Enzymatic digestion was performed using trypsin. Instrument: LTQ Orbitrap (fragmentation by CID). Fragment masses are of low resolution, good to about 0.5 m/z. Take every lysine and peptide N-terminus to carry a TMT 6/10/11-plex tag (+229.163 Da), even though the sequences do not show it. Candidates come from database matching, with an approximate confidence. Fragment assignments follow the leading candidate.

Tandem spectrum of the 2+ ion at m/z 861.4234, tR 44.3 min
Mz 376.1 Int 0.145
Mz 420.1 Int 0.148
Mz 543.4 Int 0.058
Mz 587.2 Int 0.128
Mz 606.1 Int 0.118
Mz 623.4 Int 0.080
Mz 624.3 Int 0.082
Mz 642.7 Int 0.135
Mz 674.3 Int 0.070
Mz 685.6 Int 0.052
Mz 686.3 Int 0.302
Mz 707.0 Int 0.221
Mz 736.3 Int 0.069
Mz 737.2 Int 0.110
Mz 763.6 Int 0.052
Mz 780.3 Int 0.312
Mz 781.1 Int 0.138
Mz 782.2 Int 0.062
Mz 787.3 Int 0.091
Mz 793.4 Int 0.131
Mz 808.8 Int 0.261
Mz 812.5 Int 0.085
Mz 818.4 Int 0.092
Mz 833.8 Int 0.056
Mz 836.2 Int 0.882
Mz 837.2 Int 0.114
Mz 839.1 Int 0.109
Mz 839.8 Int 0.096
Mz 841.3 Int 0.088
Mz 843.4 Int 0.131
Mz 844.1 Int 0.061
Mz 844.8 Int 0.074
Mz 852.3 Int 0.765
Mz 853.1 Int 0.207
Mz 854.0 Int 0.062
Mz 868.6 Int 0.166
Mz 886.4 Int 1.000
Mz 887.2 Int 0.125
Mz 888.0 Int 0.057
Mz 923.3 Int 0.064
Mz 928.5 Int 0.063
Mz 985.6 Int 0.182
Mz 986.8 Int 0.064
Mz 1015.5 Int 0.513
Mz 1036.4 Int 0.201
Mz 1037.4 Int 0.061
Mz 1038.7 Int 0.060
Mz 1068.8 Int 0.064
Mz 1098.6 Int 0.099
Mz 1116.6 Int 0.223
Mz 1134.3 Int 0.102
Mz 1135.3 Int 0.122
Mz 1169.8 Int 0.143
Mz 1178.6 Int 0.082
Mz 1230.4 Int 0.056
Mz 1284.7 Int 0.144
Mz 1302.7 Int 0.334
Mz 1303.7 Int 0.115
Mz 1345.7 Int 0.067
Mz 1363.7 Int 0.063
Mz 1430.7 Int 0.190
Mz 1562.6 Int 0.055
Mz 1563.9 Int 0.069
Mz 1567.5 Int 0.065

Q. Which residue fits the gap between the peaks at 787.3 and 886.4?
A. The residue matching the gap of 99.1 is valine (V), residue mass 99.1.

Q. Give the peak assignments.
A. 886.4 -> b6 | 836.2 -> y7 | 852.3 -> precursor-H2O^2 | 1015.5 -> b7 | 1302.7 -> b9 | 686.3 -> b4 | 1116.6 -> b8 | 1036.4 -> y9 | 1430.7 -> b10 | 420.1 -> y4 | 1284.7 -> b9-H2O | 587.2 -> b3 | 1135.3 -> y10 | 606.1 -> y5 | 1303.7 -> b9 13C | 837.2 -> y7 13C | 1098.6 -> b8-H2O | 787.3 -> b5 | 1363.7 -> y12 | 1037.4 -> y9 13C

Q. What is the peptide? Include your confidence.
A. EEVVTVETWQEGS - secure

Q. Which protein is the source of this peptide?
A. Glutathione S-transferase P (GSTP1, P09211), residues 31 to 43.